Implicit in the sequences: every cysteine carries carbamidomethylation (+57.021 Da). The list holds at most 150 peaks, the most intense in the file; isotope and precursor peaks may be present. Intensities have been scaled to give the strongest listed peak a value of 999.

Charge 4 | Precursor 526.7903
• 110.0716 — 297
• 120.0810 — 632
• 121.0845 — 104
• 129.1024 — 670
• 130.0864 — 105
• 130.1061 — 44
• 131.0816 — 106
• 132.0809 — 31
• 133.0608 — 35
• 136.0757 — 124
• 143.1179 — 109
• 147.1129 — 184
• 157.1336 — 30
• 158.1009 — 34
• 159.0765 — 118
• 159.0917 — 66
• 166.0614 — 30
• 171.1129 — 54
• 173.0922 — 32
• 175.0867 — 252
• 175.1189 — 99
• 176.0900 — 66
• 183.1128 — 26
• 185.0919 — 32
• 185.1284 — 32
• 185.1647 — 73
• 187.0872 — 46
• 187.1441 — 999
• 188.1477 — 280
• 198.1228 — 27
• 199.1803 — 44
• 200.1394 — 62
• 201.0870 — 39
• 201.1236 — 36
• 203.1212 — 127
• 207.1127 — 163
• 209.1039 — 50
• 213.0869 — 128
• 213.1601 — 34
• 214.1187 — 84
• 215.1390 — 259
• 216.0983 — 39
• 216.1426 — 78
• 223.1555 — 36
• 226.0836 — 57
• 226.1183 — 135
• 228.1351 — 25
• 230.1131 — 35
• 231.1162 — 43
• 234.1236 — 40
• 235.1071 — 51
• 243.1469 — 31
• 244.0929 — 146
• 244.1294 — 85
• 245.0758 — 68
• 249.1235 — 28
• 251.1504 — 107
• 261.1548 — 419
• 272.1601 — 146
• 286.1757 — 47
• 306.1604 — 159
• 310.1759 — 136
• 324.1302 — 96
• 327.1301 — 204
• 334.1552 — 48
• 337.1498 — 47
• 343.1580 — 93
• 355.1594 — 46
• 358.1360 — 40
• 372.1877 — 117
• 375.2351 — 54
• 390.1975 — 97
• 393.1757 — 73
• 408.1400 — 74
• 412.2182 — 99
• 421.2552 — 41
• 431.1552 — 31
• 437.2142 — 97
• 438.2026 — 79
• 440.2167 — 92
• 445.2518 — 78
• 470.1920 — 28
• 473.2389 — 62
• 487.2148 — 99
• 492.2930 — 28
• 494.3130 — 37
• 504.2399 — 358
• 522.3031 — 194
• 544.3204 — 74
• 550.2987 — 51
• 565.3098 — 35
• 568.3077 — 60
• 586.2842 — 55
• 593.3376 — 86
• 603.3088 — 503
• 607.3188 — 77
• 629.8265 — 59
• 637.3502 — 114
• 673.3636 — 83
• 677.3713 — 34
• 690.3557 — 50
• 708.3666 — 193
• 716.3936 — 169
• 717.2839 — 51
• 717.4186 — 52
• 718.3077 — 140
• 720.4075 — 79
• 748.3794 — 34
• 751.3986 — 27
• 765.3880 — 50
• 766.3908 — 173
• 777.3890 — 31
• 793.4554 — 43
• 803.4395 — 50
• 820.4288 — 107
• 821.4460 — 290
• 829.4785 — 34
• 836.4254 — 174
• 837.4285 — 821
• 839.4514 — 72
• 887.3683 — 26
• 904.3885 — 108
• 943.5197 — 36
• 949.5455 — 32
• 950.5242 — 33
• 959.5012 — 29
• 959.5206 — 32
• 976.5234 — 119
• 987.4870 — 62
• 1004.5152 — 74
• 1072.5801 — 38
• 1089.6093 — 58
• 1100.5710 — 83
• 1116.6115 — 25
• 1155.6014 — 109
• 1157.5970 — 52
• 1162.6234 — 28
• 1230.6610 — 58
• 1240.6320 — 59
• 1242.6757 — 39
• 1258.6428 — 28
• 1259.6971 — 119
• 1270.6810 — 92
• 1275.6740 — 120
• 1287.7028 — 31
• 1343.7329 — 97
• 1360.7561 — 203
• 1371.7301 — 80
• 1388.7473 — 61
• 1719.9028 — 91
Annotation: y1 +K = 147.1129, y2 +N = 261.1548, y2++ = 131.0816, y3 +E = 390.1975, y4 +N = 504.2399, y5 +V = 603.3088, y6 +L = 716.3936, y7 +I = 829.4785, y8 +N = 943.5197, y10 +PD = 1155.6014, y15 = 1719.9028, b2 +TG = 159.0765, b3 +I = 272.1601, b5 +LH = 522.3031, b6 +A = 593.3376, b7 +D = 708.3666, b8 +I = 821.4460, b9 +K = 949.5455, b12 +PDN = 1275.6740, b13 +I = 1388.7473, y1-H2O = 129.1024, y1-NH3 = 130.0864, y2-H2O = 243.1469, y2-NH3 = 244.1294, y3-H2O = 372.1877, y3-NH3++ = 187.0872, y4-NH3 = 487.2148, y5-NH3 = 586.2842, b7-H2O = 690.3557, b8-H2O = 803.4395, b12-NH3 = 1258.6428, b12-NH3++ = 629.8265, b13-NH3 = 1371.7301, a5 = 494.3130, a8 = 793.4554, a13 = 1360.7561, int(HAD) = 324.1302, int(PDN) = 327.1301, int(DNI) = 343.1580, int(NEN) = 358.1360, int(GILH) = 421.2552, int(LHAD) = 437.2142, int(PDNI) = 440.2167, imm(H) = 110.0716, y1-H2O iso1 = 130.1061
Plausible peptides:
#1 TGILHADIKPDNILVNENK	99%
Elemental formula: C92H154N26O30
Theoretical neutral mass: 2103.1324 Da
Explained intensity: 38%
Residues the ladder does not order: T1-G2, P10-D11

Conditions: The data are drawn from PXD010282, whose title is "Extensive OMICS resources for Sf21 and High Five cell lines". Organisms in this study: Spodoptera frugiperda and Trichoplusia ni. The sample: strain: Sf21; material: cells; extract: tryptic peptides, high pH reversed-phase prefractionated; method: MaxQuant Andromeda peak list, HCD FTMS. Peptides were produced with trypsin as the protease. The peak lists were processed by MaxQuant, which moves fragments of known charge to their 1+ m/z.